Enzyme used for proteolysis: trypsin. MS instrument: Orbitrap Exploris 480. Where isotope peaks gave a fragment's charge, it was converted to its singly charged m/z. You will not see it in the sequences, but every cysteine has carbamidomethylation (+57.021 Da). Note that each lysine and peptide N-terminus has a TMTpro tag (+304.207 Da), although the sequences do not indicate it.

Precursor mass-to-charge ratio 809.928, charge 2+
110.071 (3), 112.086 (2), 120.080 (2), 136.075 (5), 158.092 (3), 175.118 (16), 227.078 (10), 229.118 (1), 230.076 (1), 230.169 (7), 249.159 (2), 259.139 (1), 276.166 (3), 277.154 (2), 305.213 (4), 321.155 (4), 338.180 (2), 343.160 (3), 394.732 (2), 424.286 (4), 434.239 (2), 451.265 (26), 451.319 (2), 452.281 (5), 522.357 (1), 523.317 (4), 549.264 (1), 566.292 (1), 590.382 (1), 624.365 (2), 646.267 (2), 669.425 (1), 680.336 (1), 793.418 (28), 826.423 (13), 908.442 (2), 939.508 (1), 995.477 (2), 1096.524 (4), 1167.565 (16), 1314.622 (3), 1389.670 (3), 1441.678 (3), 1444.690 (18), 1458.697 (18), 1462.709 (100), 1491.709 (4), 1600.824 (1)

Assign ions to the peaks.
[(175.12, "y_1"), (338.18, "y_2"), (451.27, "y_3"), (566.29, "y_4"), (680.34, "y_5"), (793.42, "y_6"), (908.44, "y_7"), (995.48, "y_8"), (1096.52, "y_9"), (1167.57, "y_10"), (452.28, "b_1"), (523.32, "b_2"), (624.37, "b_3"), (826.42, "b_5"), (939.51, "b_6"), (158.09, "y_1-NH3"), (321.16, "y_2-NH3"), (434.24, "y_3-NH3"), (549.26, "y_4-NH3"), (424.29, "a_1"), (229.12, "DL internal"), (230.08, "ND internal"), (249.16, "LY-CO internal"), (277.15, "LY internal"), (343.16, "DLN internal"), (112.09, "imm. R-NH3"), (120.08, "imm. F"), (136.08, "imm. Y"), (305.21, "tag ion")]

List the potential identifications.
FATSDLNDLYR
Match confidence: 90%

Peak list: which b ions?
b1, b2, b3, b5 and b6.

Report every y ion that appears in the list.
y1, y2, y3, y4, y5, y6, y7, y8, y9 and y10.

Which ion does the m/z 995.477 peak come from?
You are looking at y_8 at m/z 995.477, which corresponds to the last 8 residues (SDLNDLYR), charge 1+.

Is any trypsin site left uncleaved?
No, none.